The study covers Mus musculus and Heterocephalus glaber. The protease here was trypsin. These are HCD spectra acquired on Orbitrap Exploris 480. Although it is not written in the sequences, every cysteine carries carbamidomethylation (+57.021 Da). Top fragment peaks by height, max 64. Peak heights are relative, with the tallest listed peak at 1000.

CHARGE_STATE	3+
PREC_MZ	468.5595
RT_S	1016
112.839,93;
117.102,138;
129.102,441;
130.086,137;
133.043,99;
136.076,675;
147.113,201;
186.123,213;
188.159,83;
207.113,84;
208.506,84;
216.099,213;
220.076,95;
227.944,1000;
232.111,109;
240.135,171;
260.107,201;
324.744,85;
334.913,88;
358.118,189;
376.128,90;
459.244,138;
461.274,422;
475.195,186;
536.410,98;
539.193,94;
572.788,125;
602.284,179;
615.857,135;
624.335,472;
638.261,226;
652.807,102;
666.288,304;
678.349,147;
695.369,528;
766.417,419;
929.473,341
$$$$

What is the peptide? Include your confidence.
VCSQYAAYGKEK
Confidence in the match: high, 99%

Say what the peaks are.
147.113 -> y1; 461.274 -> y4; 624.335 -> y5; 695.369 -> y6; 766.417 -> y7; 929.473 -> y8; 572.788 -> y10^2+; 652.807 -> y11^2+; 260.107 -> b2; 475.195 -> b4; 638.261 -> b5; 129.102 -> y1-H2O; 130.086 -> y1-NH3; 678.349 -> y6-NH3; 232.111 -> a2; 186.123 -> GK internal; 216.099 -> SQ internal; 358.118 -> CSQ-H2O internal; 376.128 -> CSQ internal; 539.193 -> CSQY internal; 133.043 -> imm. C(cam); 136.076 -> imm. Y

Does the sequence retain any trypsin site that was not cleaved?
The enzyme failed to cut after K10, giving a count of 1.

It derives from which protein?
Vitamin D-binding protein (Gc, P21614, Mus musculus), residues 219 to 230 (other genes whose proteins hold it: 2).

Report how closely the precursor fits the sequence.
theoretical_mz=468.5590; error=+1.1 ppm.

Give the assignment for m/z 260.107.
What appears at m/z 260.107 is b2, namely the first 2 residues (VC), charge 1+.